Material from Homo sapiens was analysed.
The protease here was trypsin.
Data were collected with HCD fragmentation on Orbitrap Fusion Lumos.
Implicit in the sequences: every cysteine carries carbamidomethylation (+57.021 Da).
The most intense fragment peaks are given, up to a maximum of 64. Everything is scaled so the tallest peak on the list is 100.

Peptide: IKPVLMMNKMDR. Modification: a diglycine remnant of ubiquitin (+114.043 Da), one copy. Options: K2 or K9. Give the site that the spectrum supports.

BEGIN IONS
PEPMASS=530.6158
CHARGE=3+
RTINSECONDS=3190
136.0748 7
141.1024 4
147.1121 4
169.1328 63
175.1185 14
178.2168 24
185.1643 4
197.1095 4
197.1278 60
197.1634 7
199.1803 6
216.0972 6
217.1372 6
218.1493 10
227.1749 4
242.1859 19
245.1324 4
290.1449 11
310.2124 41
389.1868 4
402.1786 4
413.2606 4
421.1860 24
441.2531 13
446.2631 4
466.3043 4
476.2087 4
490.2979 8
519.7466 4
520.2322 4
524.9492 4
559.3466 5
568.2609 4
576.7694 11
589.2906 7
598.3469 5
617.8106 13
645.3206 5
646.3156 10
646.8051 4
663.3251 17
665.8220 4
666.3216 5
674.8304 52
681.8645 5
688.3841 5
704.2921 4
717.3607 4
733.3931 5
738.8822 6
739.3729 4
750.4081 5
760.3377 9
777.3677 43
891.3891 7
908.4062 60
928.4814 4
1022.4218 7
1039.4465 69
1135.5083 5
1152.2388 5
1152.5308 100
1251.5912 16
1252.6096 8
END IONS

Localization to K9 is in line with y6 at 908.4062, y7 at 1039.4465 and y8 at 1152.5308; localization to K2 is not. The modification is assigned to K9: IKPVLMMNK[GG]MDR.

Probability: 0.99
Annotation: 169.1328 int(PV-CO); 175.1185 y1; 197.1278 int(PV); 217.1372 int(LM-CO); 242.1859 b2; 245.1324 int(LM); 290.1449 y2; 310.2124 int(PVL); 389.1868 y5^2+; 421.1860 y3; 441.2531 int(PVLM); 520.2322 y7^2+; 568.2609 y8-NH3^2+; 576.7694 y8^2+; 663.3251 y4; 665.8220 y10-H2O^2+; 666.3216 y10-NH3^2+; 674.8304 y10^2+; 738.8822 y11^2+; 760.3377 y5-NH3; 777.3677 y5; 908.4062 y6; 1022.4218 y7-NH3; 1039.4465 y7; 1135.5083 y8-NH3; 1152.5308 y8; 1251.5912 y9